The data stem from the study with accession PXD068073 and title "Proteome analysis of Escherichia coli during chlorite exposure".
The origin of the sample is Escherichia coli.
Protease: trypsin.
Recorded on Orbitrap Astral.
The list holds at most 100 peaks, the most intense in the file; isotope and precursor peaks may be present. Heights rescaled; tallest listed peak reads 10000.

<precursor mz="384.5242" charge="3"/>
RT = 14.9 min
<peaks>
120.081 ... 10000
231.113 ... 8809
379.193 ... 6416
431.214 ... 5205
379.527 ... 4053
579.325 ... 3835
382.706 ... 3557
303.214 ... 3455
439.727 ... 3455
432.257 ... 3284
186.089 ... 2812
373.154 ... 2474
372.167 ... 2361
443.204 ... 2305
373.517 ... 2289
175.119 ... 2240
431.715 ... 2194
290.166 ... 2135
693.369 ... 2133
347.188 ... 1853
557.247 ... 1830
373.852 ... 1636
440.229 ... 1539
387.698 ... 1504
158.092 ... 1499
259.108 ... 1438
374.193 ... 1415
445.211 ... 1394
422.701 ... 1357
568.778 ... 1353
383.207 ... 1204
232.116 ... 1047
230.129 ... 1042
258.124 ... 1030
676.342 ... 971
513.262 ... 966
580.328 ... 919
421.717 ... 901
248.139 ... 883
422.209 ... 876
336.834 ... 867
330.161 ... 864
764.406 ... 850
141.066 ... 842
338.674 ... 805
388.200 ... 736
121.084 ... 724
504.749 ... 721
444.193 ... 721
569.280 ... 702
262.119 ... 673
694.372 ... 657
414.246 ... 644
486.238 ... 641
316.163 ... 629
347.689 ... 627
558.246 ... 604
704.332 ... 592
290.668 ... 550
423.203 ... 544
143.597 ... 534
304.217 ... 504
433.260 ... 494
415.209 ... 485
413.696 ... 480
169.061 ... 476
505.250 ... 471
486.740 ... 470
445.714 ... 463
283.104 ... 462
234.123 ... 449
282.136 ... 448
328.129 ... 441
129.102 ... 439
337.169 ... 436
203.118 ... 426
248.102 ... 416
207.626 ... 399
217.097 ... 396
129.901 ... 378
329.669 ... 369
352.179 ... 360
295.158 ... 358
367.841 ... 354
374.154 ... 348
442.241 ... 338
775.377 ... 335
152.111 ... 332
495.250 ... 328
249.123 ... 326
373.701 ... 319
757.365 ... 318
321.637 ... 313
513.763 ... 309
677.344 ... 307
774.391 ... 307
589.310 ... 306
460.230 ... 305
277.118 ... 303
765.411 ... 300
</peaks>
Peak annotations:
120.08 → imm(F)
121.08 → imm(F) 13C
129.10 → y1-H2O
282.14 → y5^2
330.16 → y3-NH3
347.19 → y3
676.34 → b6
677.34 → b6 13C
Proposed sequence: FDNIVSEAEK
Confidence: moderate
Likely co-fragmented peptide: QFNANFEKR, 3+, precursor 385.20. Ions: y1 175.12, y2 303.21, y3 432.26, y4 579.33, y5 693.37, y6 764.41